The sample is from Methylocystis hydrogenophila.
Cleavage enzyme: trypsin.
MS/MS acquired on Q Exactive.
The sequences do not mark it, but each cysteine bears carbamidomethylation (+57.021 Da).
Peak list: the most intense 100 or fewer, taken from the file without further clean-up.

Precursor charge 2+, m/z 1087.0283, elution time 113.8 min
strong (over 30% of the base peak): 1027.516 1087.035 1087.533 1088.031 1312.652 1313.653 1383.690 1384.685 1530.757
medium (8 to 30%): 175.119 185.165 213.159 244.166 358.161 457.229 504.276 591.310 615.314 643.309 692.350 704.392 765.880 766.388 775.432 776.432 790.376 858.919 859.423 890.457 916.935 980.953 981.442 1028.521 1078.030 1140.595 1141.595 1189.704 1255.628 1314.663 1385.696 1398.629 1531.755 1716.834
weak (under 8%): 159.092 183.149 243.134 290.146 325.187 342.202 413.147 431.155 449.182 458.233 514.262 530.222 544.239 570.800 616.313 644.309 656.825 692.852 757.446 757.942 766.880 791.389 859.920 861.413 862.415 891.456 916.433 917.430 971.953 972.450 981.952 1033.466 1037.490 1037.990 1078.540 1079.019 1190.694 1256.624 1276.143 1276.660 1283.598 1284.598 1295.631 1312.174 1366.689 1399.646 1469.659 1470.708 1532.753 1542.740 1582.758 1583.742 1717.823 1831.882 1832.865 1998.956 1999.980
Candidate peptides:
1. VLEDWFAGDIHDALSTLDR (0.99)
Molecular formula: C97H145N25O32
Monoisotopic mass: 2172.0487 Da
Explained intensity: 91%
Backbone bonds with an ion: 17 of 18
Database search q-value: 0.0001
Precursor neutral mass: 2172.042 Da
Peak labels: 175.119 y1+; 290.146 y2+; 504.276 y4+; 591.310 y5+; 704.392 y6+; 775.432 y7+; 890.457 y8+; 1027.516 y9+; 514.262 y9++; 1140.595 y10+; 570.800 y10++; 1255.628 y11+; 1312.652 y12+; 656.825 y12++; 1383.690 y13+; 692.350 y13++; 1530.757 y14+; 765.880 y14++; 1716.834 y15+; 858.919 y15++; 916.433 y16++; 980.953 y17++; 1037.490 y18++; 213.159 b2+; 342.202 b3+; 457.229 b4+; 643.309 b5+; 790.376 b6+; 861.413 b7+; 1033.466 b9+; 1283.598 b11+; 1398.629 b12+; 1469.659 b13+; 1582.758 b14+; 1998.956 b18+; 1295.631 y12-NH3+; 971.953 y17-H2O++; 185.165 a2+; 615.314 a5+; 1078.030 precursor-H2O++; 1087.035 precursor++; 243.134 internal LE; 358.161 internal LED; 413.147 internal EDW-H2O; 431.155 internal EDW; 449.182 internal DWF; 544.239 internal LEDW; 159.092 immonium W; 458.233 b4+ isotope; 616.313 a5+ isotope; 644.309 b5+ isotope; 692.852 y13++ isotope; 766.388 y14++ isotope; 776.432 y7+ isotope; 859.423 y15++ isotope; 859.920 y15++ 2nd isotope; 862.415 b7+ isotope; 891.456 y8+ isotope; 916.935 y16++ isotope; 917.430 y16++ 2nd isotope; 972.450 y17-H2O++ isotope; 1028.521 y9+ isotope; 1037.990 y18++ isotope; 1078.540 precursor-H2O++ isotope; 1087.533 precursor++ isotope; 1088.031 precursor++ 2nd isotope; 1141.595 y10+ isotope; 1256.624 y11+ isotope; 1284.598 b11+ isotope; 1313.653 y12+ isotope; 1314.663 y12+ 2nd isotope; 1384.685 y13+ isotope; 1385.696 y13+ 2nd isotope; 1531.755 y14+ isotope; 1532.753 y14+ 2nd isotope; 1717.823 y15+ isotope